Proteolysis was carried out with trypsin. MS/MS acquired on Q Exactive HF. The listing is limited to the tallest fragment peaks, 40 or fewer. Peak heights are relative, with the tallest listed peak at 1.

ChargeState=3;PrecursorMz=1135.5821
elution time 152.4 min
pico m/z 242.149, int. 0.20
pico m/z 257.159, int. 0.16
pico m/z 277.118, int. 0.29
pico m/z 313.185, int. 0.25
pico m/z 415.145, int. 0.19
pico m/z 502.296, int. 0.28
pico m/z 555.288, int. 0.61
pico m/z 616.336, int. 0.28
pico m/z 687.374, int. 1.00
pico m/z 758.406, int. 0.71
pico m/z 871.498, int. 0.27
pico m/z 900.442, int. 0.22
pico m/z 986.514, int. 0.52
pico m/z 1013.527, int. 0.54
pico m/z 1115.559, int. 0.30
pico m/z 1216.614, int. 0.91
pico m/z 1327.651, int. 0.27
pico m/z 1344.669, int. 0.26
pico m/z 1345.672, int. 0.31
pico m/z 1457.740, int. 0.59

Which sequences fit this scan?
IQAQNPFTISDETLFEILQTEDLAANNLQK
How sure: 99%

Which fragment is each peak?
[(687.37, "y6"), (1216.61, "y11"), (758.41, "y7"), (555.29, "b5"), (1457.74, "y13"), (1013.53, "b9"), (986.51, "y9"), (1345.67, "b12 iso1"), (1115.56, "y10"), (277.12, "int. FE"), (616.34, "y5"), (502.30, "y4"), (1327.65, "y12-NH3"), (871.50, "y8"), (1344.67, "b12"), (313.19, "b3"), (900.44, "b8"), (242.15, "b2"), (257.16, "y2-H2O")]